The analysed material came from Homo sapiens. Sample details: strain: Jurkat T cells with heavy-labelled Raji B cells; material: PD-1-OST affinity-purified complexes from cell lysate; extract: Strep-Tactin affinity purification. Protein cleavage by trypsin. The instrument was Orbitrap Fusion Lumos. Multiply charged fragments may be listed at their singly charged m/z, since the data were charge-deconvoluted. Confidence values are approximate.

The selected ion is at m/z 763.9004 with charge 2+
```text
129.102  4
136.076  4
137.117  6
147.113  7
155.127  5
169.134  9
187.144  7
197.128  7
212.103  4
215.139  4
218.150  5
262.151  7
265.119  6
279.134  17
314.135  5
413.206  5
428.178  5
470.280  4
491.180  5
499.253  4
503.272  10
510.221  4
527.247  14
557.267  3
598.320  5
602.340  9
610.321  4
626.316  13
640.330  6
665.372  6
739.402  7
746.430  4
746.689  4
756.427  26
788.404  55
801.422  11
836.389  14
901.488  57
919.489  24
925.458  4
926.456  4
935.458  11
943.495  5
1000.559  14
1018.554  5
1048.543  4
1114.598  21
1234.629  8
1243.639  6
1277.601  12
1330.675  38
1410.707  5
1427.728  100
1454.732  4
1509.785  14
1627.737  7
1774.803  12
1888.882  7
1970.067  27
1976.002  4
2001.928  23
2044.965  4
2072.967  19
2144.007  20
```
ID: VPSENVLGEVGSGFK[+8.0142] (0.99)
Mods: a heavy SILAC label on K15
Elemental formula: C61[13C]6H107N15[15N]2O23
Matched intensity: 53%
Bonds covered: 10 of 14
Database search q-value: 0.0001
Source protein: Very long-chain specific acyl-CoA dehydrogenase, mitochondrial (ACADVL, P49748)
Location: 317-331
Precursor neutral mass: 1525.786 Da
Interpreted peaks: y1 +K[+8.0142] (155.13), y5 (503.27), y6 +V (602.34), y8 +GE (788.40), y9 +L (901.49), y10 +V (1000.56), y11 +N (1114.60), y12 +E (1243.64), y13 +S (1330.68), y14 +P (1427.73), b2 +VP (197.13), b4 +SE (413.21), b5 +N (527.25), b6 +V (626.32), b7 +L (739.40), b9 +GE (925.46), y1-H2O (137.12), y14-NH3 (1410.71), b5-NH3 (510.22), a2 (169.13), a5 (499.25), a6 (598.32), int PSE (314.14), int PSEN (428.18), int PSENVL (640.33)